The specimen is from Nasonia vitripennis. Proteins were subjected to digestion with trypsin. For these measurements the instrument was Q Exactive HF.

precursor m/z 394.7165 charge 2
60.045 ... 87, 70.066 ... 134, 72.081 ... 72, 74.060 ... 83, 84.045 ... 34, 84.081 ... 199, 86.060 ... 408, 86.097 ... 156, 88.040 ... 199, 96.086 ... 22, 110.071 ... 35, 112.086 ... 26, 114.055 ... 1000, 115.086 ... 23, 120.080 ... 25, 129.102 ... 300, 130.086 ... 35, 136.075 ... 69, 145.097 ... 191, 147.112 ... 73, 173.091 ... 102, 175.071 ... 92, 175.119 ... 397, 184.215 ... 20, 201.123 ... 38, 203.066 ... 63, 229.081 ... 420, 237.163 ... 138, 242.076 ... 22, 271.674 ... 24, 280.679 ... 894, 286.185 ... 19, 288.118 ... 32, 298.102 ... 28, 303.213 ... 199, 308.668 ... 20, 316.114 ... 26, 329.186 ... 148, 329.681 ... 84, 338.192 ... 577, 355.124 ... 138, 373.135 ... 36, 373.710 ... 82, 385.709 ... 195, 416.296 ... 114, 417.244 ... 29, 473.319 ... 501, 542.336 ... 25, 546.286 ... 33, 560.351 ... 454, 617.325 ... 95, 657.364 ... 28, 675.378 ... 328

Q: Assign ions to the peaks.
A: [(175.119, "y1 +R"), (303.213, "y2 +K"), (416.296, "y3 +I"), (473.319, "y4 +G"), (237.163, "y4++"), (560.351, "y5 +S"), (280.679, "y5++"), (675.378, "y6 +D"), (338.192, "y6++"), (114.055, "b1 +[Acetyl]-A"), (229.081, "b2 +D"), (316.114, "b3 +S"), (373.135, "b4 +G"), (286.185, "y2-NH3"), (542.336, "y5-H2O"), (271.674, "y5-H2O++"), (657.364, "y6-H2O"), (329.186, "y6-H2O++"), (329.681, "y6-NH3++"), (298.102, "b3-H2O"), (355.124, "b4-H2O"), (86.060, "a1"), (288.118, "a3"), (385.709, "p-H2O++"), (175.071, "internal DS-CO"), (203.066, "internal DS"), (60.045, "immonium S"), (84.081, "immonium K-NH3"), (86.097, "immonium L/I"), (88.040, "immonium D"), (112.086, "immonium R-NH3")]

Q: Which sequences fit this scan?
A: [Acetyl]-ADSGIKR
Chance of being right: 0.99